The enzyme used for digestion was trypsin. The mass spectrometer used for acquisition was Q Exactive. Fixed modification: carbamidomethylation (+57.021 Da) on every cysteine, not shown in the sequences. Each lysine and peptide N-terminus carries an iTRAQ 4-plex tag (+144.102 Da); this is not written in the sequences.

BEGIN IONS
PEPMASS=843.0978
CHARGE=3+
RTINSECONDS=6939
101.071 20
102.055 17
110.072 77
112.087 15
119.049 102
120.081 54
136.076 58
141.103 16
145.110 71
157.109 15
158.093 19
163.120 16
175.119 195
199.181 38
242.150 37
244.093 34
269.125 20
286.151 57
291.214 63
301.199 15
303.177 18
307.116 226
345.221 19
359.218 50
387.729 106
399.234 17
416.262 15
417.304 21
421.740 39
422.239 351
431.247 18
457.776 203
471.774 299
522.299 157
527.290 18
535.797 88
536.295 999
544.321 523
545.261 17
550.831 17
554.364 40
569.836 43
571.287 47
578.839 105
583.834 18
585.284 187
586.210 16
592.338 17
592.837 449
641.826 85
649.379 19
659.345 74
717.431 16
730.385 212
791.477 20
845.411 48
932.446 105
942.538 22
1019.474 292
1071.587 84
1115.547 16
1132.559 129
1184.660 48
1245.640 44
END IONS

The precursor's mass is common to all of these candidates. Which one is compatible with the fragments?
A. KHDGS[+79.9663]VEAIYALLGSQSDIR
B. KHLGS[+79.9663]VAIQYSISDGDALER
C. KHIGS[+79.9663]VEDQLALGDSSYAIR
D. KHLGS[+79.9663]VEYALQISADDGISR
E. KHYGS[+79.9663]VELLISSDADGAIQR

The answer is E, KHYGS[+79.9663]VELLISSDADGAIQR. The counts of b and y ions that match are 3 for A, 3 for B, 4 for C, 5 for D and 18 for E.

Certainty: 99%
Explained peaks:
  175.119 y1 +R
  303.177 y2 +Q
  416.262 y3 +I
  544.321 y5 +GA
  659.345 y6 +D
  730.385 y7 +A
  845.411 y8 +D
  932.446 y9 +S
  1019.474 y10 +S
  1132.559 y11 +I
  1245.640 y12 +L
  417.304 b1 +K
  554.364 b2 +H
  717.431 b3 +Y
  359.218 b3 2+
  387.729 b4 2+ +G
  585.284 b7 2+ +S[+79.9663]VE
  641.826 b8 2+ +L
  157.109 y1-H2O
  158.093 y1-NH3
  286.151 y2-NH3
  399.234 y3-NH3
  527.290 y5-NH3
  422.239 b5-H3PO4 2+
  942.538 b6-H3PO4
  471.774 b6-H3PO4 2+
  1071.587 b7-H3PO4
  536.295 b7-H3PO4 2+
  1184.660 b8-H3PO4
  592.837 b8-H3PO4 2+
  649.379 b9-H3PO4 2+
  242.150 IQ internal
  244.093 ADG internal
  101.071 immonium Q
  102.055 immonium E
  110.072 immonium H
  112.087 immonium R-NH3
  136.076 immonium Y
  145.110 intact tag